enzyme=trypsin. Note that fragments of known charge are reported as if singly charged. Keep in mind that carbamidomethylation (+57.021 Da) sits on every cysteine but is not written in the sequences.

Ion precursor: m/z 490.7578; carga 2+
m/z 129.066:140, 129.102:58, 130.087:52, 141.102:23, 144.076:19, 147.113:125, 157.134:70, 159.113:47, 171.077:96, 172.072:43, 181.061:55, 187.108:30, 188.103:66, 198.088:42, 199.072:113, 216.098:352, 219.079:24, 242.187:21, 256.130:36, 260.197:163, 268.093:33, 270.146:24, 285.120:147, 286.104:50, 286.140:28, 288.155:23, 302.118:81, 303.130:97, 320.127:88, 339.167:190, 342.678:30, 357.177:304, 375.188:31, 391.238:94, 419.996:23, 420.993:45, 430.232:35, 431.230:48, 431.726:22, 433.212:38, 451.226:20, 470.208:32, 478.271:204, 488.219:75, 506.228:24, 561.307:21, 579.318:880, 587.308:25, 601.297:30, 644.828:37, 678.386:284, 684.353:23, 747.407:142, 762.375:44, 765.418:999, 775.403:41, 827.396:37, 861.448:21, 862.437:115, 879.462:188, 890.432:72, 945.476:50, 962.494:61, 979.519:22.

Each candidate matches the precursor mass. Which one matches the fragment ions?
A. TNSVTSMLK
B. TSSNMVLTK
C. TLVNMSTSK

Answer A: TNSVTSMLK. In terms of matched b and y ions, the counts are 10 for A, 2 for B and 2 for C.

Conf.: 99%
Identified fragments:
- y1-H2O, 129.102
- y1-NH3, 130.087
- y1, 147.113
- int(SV-CO), 159.113
- int(SV), 187.108
- a2, 188.103
- b2-H2O, 198.088
- b2-NH3, 199.072
- b2, 216.098
- int(SM), 219.079
- y2-H2O, 242.187
- y2, 260.197
- int(SVT-H2O), 270.146
- b3-H2O, 285.120
- b3-NH3, 286.104
- int(SVT), 288.155
- int(TSM-H2O), 302.118
- b3, 303.130
- int(TSM), 320.127
- int(SVTS), 375.188
- y3, 391.238
- y8-H2O++, 431.230
- y8-NH3++, 431.726
- int(TSML), 433.212
- y4, 478.271
- y5-H2O, 561.307
- y5, 579.318
- y6, 678.386
- y7-H2O, 747.407
- y7, 765.418
- y8-H2O, 861.448
- y8-NH3, 862.437
- y8, 879.462